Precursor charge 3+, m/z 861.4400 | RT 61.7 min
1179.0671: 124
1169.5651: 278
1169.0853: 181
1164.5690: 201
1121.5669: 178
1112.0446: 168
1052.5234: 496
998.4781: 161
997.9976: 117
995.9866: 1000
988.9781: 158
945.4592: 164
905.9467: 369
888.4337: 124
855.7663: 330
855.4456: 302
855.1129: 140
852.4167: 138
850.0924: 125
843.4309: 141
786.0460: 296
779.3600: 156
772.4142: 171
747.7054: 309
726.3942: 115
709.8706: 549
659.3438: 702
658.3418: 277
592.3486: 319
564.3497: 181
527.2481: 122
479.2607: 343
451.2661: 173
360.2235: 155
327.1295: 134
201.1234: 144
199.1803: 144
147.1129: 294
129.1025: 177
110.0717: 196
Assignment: LLDHITNNQDFRGSAGAPSVENVK (90%)
Modified residues: none
Chemical formula: C110H176N34O38
Theoretical neutral mass: 2581.2885 Da
Precursor mass error: +3.8 ppm
Peptide ends: one end was not made by the enzyme
Peak labels:
mz,ion
147.1129,y1 +K
360.2235,y3 +NV
772.4142,y7
709.8706,y14++
888.4337,y17++ +NQD
945.4592,y18++ +N
995.9866,y19++ +T
1052.5234,y20++ +I
747.7054,y21+++ +H
786.0460,y22+++ +D
479.2607,b4
592.3486,b5 +I
1164.5690,b10
905.9467,b17++
997.9976,b19++ +PS
1112.0446,b21++ +VE
1169.0853,b22++ +N
129.1025,y1-H2O
658.3418,y6-NH3
1169.5651,y22-H2O++
988.9781,b19-H2O++
199.1803,a2
451.2661,a4
564.3497,a5
855.4456,precursor-H2O+++
855.7663,precursor-NH3+++
527.2481,internal PSVEN
110.0717,imm H

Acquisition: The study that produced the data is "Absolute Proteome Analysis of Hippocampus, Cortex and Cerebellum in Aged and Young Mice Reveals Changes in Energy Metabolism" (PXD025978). Derived from Mus musculus. Conditions of this sample: strain: C57BL/10J; extract: SDS lysate, MED FASP LysC and trypsin digest. Protein cleavage by trypsin. Peptides were fragmented with HCD and the spectra were recorded on Q Exactive HF.